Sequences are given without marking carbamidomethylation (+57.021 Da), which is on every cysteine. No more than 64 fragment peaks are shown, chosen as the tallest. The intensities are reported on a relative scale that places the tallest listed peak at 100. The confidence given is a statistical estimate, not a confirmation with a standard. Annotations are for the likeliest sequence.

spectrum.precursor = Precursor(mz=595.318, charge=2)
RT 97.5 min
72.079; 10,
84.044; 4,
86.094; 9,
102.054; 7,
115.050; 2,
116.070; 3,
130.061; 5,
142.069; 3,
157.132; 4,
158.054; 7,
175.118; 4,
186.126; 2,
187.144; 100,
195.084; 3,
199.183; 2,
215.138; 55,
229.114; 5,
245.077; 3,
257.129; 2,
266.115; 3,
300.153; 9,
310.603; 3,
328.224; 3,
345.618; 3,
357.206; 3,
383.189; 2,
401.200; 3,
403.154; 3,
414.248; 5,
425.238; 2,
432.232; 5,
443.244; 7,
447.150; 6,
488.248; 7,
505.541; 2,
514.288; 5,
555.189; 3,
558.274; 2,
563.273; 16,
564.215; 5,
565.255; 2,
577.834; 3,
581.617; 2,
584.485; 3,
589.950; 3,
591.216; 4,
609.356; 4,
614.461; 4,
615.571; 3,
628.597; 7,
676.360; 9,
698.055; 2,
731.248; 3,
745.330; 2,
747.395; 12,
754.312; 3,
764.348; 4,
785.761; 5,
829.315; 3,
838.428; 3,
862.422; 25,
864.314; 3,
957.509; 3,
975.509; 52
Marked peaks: 175.118 [y1], 432.232 [y3], 563.273 [y4], 676.360 [y5], 747.395 [y6], 862.422 [y7], 975.509 [y8], 215.138 [b2], 328.224 [b3], 443.244 [b4], 514.288 [b5], 957.509 [y8-H2O], 425.238 [b4-H2O], 609.356 [b6-H2O], 187.144 [a2], 300.153 [internal-LDA], 86.094 [imm(L/I)]
Best hit: TILDALMWAR
How sure: high
Mods: none
Molecular formula: C54H88N14O14S
Backbone bonds with an ion: 7 of 9
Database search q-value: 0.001
Source protein: Succinate dehydrogenase (sdhB, I3R8D6)
Residues: 86-95
Peptide ends: one end was not made by the enzyme
Residues the ladder does not order: T1-I2, W8-A9

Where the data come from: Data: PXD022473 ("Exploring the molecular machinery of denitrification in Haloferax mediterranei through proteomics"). The sample was prepared from Haloferax mediterranei ATCC 33500. Experimental condition: strain: R-4 (ATCC 33500); material: membrane fraction (detergent micelles); genotype: wild type; treatment: anaerobic with 50 mM nitrate (denitrifying); time: 6 days anaerobic incubation; medium: 20% salt water with 0.5% yeast extract; extract: Triton X-100 solubilised membrane proteins; method: reversed-phase peptide LC, positive ESI QTOF, Auto MS/MS. Enzymatic digestion was performed using trypsin. How were the ions fragmented? By CID.